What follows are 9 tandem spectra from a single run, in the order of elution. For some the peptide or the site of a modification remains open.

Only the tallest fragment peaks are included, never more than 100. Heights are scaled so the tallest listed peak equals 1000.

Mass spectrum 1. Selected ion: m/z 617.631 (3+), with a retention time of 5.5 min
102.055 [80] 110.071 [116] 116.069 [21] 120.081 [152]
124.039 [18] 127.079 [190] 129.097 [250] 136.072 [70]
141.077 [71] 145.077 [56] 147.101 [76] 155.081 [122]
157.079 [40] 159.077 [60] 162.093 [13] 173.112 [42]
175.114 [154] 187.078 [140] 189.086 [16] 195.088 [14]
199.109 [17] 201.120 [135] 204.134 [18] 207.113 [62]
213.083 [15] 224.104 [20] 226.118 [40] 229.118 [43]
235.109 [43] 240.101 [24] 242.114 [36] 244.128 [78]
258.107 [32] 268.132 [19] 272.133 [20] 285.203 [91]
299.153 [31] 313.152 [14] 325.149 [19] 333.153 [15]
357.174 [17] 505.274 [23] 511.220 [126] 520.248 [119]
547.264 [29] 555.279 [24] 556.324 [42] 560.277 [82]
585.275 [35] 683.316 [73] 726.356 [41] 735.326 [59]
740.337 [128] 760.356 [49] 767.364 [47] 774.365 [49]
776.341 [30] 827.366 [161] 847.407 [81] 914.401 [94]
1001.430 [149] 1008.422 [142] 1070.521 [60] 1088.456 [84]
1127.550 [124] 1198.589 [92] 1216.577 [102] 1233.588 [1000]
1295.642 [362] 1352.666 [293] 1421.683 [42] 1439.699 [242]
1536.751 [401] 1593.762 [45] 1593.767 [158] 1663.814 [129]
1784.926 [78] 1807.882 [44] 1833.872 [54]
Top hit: GEAGPSGPAGPTGARGAP[Oxidation]GDR
Confidence: unlikely, 35%
Also possible: something unlisted, likely, 65%
Fragment annotation: 1070.52: y11, 1127.55: y12, 1198.59: y13, 1295.64: y14, 1352.67: y15, 1439.70: y16, 1536.75: y17, 1593.77: y18, 258.11: b3, 272.13: y2-H2O, 726.36: y7-H2O, 555.28: y12-H2O^2, 1421.68: y16-H2O, 760.36: y17-NH3^2, 159.08: a2, 224.10: int GPS-H2O, 226.12: int AGP, 242.11: int GPS, 313.15: int AGPS, 102.06: Imm-E

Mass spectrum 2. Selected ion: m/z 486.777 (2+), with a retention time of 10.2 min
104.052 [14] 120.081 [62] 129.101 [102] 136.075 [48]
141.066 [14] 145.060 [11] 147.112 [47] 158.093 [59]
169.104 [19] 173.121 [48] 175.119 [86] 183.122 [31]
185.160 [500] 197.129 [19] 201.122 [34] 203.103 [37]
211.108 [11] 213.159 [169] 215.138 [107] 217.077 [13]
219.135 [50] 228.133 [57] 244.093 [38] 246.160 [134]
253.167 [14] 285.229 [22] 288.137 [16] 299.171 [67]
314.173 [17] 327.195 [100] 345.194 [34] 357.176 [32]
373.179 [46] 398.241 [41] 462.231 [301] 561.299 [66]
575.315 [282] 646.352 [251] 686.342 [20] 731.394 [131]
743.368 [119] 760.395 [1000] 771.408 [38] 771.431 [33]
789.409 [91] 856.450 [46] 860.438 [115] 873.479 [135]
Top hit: VLNAISEAR
Confidence: confident, 99%
Explained intensity: 56%
Fragment annotation: 175.12: y1, 462.23: y4, 575.32: y5, 646.35: y6, 760.40: y7, 873.48: y8, 213.16: b2, 398.24: b4, 158.09: y1-NH3, 743.37: y7-NH3, 856.45: y8-NH3, 201.12: int IS, 228.13: int LN, 299.17: int LNA

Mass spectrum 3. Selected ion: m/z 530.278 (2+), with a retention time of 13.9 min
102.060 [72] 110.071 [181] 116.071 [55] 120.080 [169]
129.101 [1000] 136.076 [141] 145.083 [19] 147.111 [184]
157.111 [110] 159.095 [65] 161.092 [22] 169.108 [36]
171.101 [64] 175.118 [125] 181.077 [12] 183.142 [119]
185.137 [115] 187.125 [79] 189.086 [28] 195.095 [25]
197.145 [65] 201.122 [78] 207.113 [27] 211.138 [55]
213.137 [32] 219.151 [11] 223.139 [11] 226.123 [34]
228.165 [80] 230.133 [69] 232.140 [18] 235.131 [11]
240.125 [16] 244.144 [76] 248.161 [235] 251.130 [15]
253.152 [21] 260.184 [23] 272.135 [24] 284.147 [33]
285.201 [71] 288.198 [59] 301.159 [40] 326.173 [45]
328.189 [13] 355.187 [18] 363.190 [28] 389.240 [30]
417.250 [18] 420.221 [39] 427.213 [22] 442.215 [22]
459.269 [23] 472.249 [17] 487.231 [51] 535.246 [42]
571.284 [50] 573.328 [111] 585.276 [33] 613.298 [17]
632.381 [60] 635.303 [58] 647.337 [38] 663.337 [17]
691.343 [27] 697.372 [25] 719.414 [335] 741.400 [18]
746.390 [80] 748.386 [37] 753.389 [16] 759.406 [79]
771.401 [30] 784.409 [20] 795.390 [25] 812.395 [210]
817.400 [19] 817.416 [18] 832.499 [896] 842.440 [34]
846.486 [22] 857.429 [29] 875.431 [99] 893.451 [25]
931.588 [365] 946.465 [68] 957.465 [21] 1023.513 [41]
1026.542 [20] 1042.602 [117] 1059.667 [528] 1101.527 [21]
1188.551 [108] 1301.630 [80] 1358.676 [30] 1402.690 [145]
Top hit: KGDWPLDTK
Confidence: possible, 60%
Also possible: something unlisted, possible, 40%
Fragment annotation: 147.11: y1, 248.16: y2, 363.19: y3, 573.33: y5, 759.41: y6, 487.23: b4, 697.37: b6, 812.40: b7, 129.10: y1-H2O, 741.40: y6-H2O

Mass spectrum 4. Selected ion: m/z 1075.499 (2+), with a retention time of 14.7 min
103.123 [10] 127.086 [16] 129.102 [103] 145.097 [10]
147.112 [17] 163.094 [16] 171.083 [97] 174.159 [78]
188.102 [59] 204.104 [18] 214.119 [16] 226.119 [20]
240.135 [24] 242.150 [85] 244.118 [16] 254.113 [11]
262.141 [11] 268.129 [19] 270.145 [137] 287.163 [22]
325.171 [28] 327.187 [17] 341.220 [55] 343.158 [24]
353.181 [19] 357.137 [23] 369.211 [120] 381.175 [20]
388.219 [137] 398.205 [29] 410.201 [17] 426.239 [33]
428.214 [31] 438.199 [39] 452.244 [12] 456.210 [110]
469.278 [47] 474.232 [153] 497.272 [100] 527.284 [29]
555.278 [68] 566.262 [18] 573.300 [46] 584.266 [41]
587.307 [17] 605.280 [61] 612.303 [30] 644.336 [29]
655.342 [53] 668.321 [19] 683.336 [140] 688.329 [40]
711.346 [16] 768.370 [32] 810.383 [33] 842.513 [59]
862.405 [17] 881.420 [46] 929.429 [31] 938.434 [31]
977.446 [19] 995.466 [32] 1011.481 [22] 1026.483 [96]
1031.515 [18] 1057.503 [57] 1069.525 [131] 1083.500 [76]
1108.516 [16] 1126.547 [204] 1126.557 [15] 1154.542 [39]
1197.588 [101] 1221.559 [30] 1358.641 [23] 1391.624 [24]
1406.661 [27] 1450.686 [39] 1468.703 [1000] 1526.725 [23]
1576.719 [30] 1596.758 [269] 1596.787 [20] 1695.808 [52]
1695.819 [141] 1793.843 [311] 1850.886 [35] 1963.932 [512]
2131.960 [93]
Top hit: GEP[Oxidation]GPP[Oxidation]GPAGFAGPP[Oxidation]GADGQP[Oxidation]GAK
Confidence: likely, 70%
Also possible: something unlisted, unlikely, 30%
Fragment annotation: 147.11: y1, 388.22: y4, 573.30: y6, 688.33: y7, 929.43: y10, 1026.48: y11, 1083.50: y12, 1154.54: y13, 1358.64: y15, 1526.73: y17, 1793.84: y20, 1850.89: y21, 1963.93: y22, 357.14: b4, 1221.56: b14, 1391.62: b16, 129.10: y1-H2O, 226.12: int GPA, 268.13: int P[Oxidation]GP, 381.18: int P[Oxidation]GPP[Oxidation], 438.20: int P[Oxidation]GPP[Oxidation]G

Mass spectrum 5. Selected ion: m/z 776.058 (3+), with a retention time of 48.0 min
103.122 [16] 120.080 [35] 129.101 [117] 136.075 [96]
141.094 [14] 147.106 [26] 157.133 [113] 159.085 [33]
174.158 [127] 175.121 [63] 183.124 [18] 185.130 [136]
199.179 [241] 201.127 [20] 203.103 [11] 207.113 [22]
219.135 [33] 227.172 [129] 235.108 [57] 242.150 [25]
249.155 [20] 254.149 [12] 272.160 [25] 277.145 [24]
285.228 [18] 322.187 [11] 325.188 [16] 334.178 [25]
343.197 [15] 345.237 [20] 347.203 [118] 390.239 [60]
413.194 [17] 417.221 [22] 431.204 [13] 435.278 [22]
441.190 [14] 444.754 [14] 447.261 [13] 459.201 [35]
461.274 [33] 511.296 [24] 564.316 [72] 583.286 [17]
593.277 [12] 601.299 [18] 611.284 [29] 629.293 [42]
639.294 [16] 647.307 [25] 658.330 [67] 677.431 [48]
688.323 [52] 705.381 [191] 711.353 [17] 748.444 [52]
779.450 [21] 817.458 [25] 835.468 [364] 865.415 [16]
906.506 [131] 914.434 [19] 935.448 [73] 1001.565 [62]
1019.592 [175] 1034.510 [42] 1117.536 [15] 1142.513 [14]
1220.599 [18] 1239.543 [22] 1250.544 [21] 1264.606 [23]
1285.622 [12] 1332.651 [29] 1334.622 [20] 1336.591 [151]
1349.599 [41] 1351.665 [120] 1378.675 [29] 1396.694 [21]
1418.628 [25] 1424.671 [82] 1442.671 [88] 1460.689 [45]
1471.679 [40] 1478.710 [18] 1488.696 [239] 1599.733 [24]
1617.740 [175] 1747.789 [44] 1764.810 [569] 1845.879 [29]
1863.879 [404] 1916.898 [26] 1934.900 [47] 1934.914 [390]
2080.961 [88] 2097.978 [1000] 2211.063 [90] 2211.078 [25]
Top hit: IIYAVFEHSFWSRPEDTAR at M+2
Confidence: confident, 99%
Explained intensity: 55%
Fragment annotation: 175.12: y1, 347.20: y3, 688.32: y6, 1117.54: y9, 1264.61: y10, 1488.70: y12, 1617.74: y13, 1764.81: y14, 1863.88: y15, 1934.91: y16, 2097.98: y17, 2211.06: y18, 227.17: b2, 390.24: b3, 461.27: b4, 914.43: y8-NH3, 1334.62: y11-NH3, 1471.68: y12-NH3, 1599.73: y13-H2O, 1747.79: y14-NH3, 1916.90: y16-H2O, 2080.96: y17-NH3, 1845.88: b15-NH3, 199.18: a2, 207.11: int YA-CO, 235.11: int YA, 334.18: int YAV, 447.26: int IYAV, 120.08: Imm-F, 136.08: Imm-Y

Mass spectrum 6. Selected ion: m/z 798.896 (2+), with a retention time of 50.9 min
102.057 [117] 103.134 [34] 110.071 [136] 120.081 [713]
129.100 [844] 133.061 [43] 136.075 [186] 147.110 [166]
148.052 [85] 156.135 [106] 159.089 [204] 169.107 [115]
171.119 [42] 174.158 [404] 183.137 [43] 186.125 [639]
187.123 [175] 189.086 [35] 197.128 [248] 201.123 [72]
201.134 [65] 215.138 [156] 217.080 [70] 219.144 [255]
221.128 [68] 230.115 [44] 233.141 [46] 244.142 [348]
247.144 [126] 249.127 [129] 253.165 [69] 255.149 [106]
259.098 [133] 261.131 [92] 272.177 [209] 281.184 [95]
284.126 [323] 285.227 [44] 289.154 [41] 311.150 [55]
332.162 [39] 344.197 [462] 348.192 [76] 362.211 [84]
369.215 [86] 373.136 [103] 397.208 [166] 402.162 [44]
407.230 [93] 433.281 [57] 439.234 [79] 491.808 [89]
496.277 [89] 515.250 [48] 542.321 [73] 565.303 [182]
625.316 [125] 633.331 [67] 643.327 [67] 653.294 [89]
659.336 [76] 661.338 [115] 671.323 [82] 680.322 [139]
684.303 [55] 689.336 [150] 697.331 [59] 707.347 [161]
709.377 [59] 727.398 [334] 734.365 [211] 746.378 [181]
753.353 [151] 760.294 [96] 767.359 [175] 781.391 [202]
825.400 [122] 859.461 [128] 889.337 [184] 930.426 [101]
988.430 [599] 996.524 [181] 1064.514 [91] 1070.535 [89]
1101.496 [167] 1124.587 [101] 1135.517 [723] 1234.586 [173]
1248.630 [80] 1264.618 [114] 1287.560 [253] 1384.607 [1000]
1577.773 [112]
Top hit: ITFVFGYSDGTYPK at M+2
Confidence: probable, 95%
Explained intensity: 16%
Fragment annotation: 407.23: y3, 565.30: y5, 680.32: y6, 767.36: y7, 930.43: y8, 215.14: b2, 362.21: b3, 197.13: b2-H2O, 344.20: b3-H2O, 120.08: Imm-F, 136.08: Imm-Y

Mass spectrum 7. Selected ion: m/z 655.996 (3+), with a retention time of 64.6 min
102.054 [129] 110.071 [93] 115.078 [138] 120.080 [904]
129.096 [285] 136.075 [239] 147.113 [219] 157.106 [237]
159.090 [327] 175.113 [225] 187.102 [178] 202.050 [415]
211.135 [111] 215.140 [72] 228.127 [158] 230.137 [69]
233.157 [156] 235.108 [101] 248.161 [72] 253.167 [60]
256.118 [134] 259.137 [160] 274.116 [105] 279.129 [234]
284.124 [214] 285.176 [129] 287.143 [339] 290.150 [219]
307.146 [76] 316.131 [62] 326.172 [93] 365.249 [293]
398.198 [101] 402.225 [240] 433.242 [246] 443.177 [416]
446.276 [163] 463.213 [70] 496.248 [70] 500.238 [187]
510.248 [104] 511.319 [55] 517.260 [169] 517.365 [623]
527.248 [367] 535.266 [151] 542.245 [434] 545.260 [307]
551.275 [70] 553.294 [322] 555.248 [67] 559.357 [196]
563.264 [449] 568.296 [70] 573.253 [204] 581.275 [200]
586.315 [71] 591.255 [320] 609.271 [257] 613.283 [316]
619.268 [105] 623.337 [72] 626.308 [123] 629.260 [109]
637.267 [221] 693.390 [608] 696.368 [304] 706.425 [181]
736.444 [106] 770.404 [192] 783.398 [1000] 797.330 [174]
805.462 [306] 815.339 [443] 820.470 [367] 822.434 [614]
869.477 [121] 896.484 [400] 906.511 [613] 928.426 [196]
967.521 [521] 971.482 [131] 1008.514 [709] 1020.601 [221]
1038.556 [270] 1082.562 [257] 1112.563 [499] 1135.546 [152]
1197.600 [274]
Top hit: [Delta:H(2)C(2)]-SAEEVASDIAALSSYGTIR
Confidence: likely, 75%
Also possible: something unlisted, unlikely, 25%
Fragment annotation: 446.28: y4, 696.37: y6, 783.40: y7, 896.48: y8, 967.52: y9, 1038.56: y10, 443.18: b4, 542.25: b5, 613.28: b6, 815.34: b8, 928.43: b9, 797.33: b8-H2O, 102.05: Imm-E, 136.08: Imm-Y

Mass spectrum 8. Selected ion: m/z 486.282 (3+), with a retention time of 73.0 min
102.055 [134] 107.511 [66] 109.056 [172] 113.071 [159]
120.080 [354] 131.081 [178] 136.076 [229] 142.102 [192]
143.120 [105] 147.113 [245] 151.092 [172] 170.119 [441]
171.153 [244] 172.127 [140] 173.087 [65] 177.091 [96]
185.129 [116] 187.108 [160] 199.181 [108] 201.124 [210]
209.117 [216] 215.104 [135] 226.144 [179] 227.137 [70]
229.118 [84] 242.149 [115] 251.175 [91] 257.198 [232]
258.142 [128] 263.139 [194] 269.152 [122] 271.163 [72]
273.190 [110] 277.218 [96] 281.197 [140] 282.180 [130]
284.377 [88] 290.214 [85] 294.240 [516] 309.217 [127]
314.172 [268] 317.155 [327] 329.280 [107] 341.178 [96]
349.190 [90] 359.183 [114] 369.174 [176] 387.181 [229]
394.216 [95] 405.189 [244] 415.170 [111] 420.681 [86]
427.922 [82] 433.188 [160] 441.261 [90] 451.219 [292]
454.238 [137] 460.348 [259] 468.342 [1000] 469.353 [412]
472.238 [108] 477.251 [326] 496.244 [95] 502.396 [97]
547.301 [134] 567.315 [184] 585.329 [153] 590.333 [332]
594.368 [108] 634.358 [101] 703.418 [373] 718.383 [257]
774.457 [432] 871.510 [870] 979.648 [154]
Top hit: GTVVDIPALIQAMK at M+1
Confidence: confident, 99%
Explained intensity: 27%
Fragment annotation: 147.11: y1, 349.19: y3, 477.25: y4, 590.33: y5, 703.42: y6, 774.46: y7, 871.51: y8, 258.14: b3, 472.24: b5, 585.33: b6, 454.24: b5-H2O, 567.32: b6-H2O, 131.08: a2, 282.18: int IPA, 314.17: int VVD

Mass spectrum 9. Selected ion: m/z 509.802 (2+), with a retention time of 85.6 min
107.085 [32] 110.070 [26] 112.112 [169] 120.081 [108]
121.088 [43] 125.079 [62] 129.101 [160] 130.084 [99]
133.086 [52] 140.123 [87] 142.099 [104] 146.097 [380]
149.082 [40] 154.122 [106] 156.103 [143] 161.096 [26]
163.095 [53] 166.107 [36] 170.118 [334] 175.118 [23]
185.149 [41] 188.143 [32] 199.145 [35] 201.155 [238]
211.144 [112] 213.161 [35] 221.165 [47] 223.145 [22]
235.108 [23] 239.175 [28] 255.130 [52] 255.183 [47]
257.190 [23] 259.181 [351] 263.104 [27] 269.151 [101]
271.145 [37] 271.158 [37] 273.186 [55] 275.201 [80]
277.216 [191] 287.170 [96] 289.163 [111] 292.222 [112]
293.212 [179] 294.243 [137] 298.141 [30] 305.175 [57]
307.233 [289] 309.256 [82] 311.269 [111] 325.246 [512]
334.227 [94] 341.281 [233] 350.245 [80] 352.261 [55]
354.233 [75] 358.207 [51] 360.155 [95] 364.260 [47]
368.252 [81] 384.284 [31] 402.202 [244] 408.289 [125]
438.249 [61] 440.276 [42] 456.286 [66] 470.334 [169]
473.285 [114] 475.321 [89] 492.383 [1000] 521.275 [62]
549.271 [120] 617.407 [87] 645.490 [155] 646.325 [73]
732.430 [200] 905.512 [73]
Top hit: [Delta:H(2)C(2)]-IFDFPLIK
Confidence: possible, 45%
Also possible: something unlisted, possible, 55%
Fragment annotation: 470.33: y4, 617.41: y5, 732.43: y6, 402.20: b3, 549.27: b4, 646.33: b5, 129.10: y1-H2O, 130.08: y1-NH3, 358.21: y6-NH3^2, 112.11: a1, 259.18: a2, 521.28: a4, 120.08: Imm-F

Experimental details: Peptides were generated by digestion with trypsin.